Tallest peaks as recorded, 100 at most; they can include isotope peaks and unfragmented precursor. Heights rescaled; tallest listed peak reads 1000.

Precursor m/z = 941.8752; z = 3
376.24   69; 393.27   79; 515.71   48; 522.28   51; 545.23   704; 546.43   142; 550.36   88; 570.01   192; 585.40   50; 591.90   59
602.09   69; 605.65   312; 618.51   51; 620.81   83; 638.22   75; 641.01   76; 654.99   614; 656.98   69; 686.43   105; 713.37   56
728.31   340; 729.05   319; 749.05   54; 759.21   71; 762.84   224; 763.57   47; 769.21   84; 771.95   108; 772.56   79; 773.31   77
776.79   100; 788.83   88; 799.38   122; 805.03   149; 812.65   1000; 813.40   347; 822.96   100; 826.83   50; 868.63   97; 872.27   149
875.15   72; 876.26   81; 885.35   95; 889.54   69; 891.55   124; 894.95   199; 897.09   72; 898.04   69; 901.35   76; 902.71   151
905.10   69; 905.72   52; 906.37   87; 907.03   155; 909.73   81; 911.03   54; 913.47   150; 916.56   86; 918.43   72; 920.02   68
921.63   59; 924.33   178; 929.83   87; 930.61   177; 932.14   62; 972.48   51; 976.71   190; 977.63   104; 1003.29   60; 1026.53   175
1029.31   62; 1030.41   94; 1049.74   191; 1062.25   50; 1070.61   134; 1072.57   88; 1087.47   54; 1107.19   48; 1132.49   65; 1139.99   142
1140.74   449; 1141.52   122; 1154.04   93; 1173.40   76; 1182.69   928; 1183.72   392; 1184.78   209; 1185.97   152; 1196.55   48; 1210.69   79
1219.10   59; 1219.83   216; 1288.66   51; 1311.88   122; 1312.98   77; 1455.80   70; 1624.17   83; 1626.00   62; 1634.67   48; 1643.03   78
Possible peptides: {"[TMT6plex]-TLEILPELAVFSVPNVVDIPTATR": "strong"}
Monoisotopic mass: 2822.5996 Da
Bond coverage: 11 of 23
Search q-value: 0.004
Protein: CCT-theta (PAPYR_2880, A0ABQ8UNA1)
Taxon: Paratrimastix pyriformis
Observed mass: 2822.604 Da
Labelled peaks:
* 545.23 = y5
* 773.31 = y7
* 872.27 = y8
* 1182.69 = y11
* 591.90 = y11^2
* 686.43 = b4
* 799.38 = b5
* 570.01 = b8^2
* 605.65 = b9^2
* 654.99 = b10^2
* 1455.80 = b11
* 728.31 = b11^2
* 771.95 = b12^2
* 976.71 = b16^2
* 1026.53 = b17^2
* 1139.99 = b19^2
* 762.84 = b12-18^2
* 812.65 = b13-18^2
* 1183.72 = y11+i

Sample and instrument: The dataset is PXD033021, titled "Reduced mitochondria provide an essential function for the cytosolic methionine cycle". The sample material stems from Paratrimastix pyriformis. Experimental condition: material: cells; tmt channels: differential centrifugation subcellular fractions (LOPIT). Protease: trypsin. The mass spectrometer used was Orbitrap Fusion, with CID as the fragmentation method. Fragment m/z values are accurate only to about 0.5.